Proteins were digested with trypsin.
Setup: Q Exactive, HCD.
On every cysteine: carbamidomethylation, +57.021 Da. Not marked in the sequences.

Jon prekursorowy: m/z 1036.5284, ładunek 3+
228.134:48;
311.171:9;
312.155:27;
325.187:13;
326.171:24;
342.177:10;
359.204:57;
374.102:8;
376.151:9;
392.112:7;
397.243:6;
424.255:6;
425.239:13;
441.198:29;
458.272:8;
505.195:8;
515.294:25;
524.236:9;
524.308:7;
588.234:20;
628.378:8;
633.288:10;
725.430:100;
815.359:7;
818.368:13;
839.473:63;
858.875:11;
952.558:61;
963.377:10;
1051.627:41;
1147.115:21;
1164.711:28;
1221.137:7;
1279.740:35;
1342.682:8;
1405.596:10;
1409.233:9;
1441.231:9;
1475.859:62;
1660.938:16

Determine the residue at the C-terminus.
That is arginine (R).

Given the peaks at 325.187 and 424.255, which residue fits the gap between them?
gap=99.068; residue=valine (V); residue mass=99.068

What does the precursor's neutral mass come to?
That works out to 3106.563 Da: (m/z − 1.00728) × 3.

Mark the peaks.
ion	m/z
y3 +PSR	359.204
y4 +V	458.272
y5 +G	515.294
y6 +L	628.378
y7 +P	725.430
y8 +N	839.473
y9 +L	952.558
y10 +V	1051.627
y11 +I	1164.711
y12 +D	1279.740
y14 +PV	1475.859
y16 +GQ	1660.938
y21(2+)	1147.115
b2 +IN	228.134
b3 +P	325.187
b4 +V	424.255
b7 +EDM(+15.99)	815.359
y3-17	342.177
internal NPV	311.171
internal PVD	312.155
internal PVE	326.171
internal EDM(+15.99)-18	374.102
internal PYD	376.151
internal EDM(+15.99)	392.112
internal PVDI	425.239
internal PVED	441.198
internal PYDE	505.195
internal PVDIV	524.308
internal PVEDM(+15.99)	588.234
internal PYDEK	633.288

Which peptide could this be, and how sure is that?
1. INPVEDM(+15.99)PYDEKGQPVDIVLNPLGVPSR - 0.99

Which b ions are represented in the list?
b2, b3, b4 and b7.

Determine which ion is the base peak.
Peak m/z 725.430 -> y7: the last 7 residues (PLGVPSR), charge 1+.

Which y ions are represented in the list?
y3, y4, y5, y6, y7, y8, y9, y10, y11, y12, y14, y16 and y21.